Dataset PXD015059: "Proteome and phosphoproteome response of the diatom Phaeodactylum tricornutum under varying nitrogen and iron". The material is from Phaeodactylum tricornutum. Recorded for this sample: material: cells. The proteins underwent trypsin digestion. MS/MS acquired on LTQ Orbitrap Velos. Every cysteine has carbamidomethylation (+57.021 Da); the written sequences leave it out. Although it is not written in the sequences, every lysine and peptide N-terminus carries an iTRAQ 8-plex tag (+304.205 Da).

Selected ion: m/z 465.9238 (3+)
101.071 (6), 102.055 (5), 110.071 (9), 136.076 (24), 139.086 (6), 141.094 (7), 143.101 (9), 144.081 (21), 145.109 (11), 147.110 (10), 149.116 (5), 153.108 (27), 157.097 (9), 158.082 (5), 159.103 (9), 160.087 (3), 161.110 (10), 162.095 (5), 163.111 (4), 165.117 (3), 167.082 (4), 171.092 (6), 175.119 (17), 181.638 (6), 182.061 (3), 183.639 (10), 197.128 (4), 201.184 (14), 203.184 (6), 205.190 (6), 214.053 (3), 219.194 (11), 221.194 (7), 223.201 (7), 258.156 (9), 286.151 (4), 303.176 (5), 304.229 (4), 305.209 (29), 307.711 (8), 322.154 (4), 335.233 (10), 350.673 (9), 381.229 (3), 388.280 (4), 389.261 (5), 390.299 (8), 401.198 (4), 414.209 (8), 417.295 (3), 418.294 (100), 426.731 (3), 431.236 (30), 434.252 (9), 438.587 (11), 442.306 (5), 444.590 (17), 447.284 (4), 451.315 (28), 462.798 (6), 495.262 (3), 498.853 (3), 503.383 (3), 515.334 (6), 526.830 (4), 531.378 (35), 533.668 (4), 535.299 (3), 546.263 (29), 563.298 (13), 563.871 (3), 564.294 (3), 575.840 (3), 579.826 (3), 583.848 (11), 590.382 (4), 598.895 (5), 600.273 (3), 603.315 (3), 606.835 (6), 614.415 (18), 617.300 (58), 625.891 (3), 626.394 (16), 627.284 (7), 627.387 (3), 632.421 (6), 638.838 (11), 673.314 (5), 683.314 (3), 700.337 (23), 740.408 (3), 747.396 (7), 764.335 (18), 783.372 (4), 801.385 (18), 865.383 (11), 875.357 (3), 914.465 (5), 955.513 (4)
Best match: ILTM[Oxidation]ADQQR
Confidence in the match: very strong
Alternative assignments: none found
Molecular formula: C51[13C]7H102N17[15N]O19S | Calculated monoisotopic mass: 1394.7495 Da | Mass error: +0.1 ppm | Share of listed intensity explained: 42% | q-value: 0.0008 | From protein: phosphoenolpyruvate carboxylase (ptpepc2, F1SXA2) | Order not fixed by the main ion series: none
Fragment matches:
175.119 → y1
303.176 → y2
431.236 → y3
546.263 → y4
617.300 → y5
764.335 → y6
865.383 → y7
418.294 → b1
531.378 → b2
286.151 → y2-NH3
414.209 → y3-NH3
600.273 → y5-NH3
700.337 → y6-CH4SO
801.385 → y7-CH4SO
914.465 → y8-CH4SO
614.415 → b3-H2O
390.299 → a1
503.383 → a2
444.590 → prec-CH4SO+++
101.071 → imm. Q